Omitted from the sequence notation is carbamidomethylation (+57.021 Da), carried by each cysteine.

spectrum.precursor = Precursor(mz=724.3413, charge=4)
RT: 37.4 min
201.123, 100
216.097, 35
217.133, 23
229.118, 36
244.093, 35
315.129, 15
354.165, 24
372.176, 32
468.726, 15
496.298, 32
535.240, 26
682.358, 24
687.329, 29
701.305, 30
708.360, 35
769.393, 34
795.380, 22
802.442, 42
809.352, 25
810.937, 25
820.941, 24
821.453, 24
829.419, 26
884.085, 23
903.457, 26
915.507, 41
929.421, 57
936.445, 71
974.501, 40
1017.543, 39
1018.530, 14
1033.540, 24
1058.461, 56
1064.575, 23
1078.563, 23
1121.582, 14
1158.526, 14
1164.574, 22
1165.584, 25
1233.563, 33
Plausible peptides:
1. FPYGRPEFLGLSQ(deam)DEVECSADHIAR - fairly high
Mass error: +0.7 ppm
Bond coverage: 9 of 24
Source protein: Protein phosphatase 1H (PPM1H, Q9ULR3)
Taxon: Homo sapiens
Order not fixed by the main ion series: F1-P2, Y3-G10, S12-Q13, D14-V16, A20-D21, H22-R25
Assigned peaks:
217.133 a2
496.298 y4
682.358 y6
701.305 y12(2+)
769.393 y7
809.352 y14(2+)
884.085 y23(3+)
929.421 y8
1058.461 y9
1164.574 b10
1165.584 b10 isotope

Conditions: The sample was sourced from Homo sapiens. Sample details: run type: fraction series; strain: MHCC97H; material: cells; health: hepatocellular carcinoma; method: Q Exactive, data-dependent LC-MS/MS; fraction: fraction 8. Ion dissociation was performed by HCD.